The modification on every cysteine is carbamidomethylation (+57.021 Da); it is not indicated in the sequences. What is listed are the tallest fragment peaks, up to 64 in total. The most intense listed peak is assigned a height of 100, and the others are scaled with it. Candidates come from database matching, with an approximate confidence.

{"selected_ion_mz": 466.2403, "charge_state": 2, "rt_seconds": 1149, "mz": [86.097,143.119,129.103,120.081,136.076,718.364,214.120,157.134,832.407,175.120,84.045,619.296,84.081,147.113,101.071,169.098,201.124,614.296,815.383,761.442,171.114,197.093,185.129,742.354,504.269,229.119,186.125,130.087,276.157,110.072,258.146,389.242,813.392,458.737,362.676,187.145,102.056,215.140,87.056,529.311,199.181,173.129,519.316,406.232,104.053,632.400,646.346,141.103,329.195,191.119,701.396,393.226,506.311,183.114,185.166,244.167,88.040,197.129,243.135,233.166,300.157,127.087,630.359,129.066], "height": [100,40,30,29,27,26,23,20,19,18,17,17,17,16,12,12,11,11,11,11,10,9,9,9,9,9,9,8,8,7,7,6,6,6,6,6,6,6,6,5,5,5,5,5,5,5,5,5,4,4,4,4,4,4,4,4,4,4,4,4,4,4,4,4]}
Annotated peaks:
  84.045 imm E-18
  84.081 imm K-17
  86.097 imm L/I
  87.056 imm N
  88.040 imm D
  102.056 imm E
  129.103 y1-18
  130.087 y1-17
  147.113 y1
  186.125 a2
  197.093 b2-17
  214.120 b2
  258.146 y2-18
  276.157 y2
  389.242 y3
  504.269 y4
  619.296 y5
  718.364 y6
  815.383 y7-17
  832.407 y7
Shortlist:
* VNVDDLEK [99%]
Modifications: none | Calculated monoisotopic mass: 930.4658 Da | Mass error: +0.2 ppm | Matched intensity: 48% | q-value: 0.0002 | Neutral mass: 930.466 Da | Order not fixed by the main ion series: none
Looks chimeric with: AVEILTSAK [z=2] - b2 171.114, b3 300.157, y4 406.232, y5 519.316, y6 632.400, y7 761.442

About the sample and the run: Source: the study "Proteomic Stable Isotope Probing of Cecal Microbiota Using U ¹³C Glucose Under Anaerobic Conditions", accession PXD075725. Recorded for this sample: organism: mouse cecal microbiota; treatment: 100% U-13C glucose labelling; medium: deoxygenated M9 medium with 0.3 g/L sodium thioglycolate; setting: anaerobic incubation. Protease for the digest: trypsin. The measurements used Orbitrap Fusion Lumos as the mass spectrometer and HCD for fragmentation.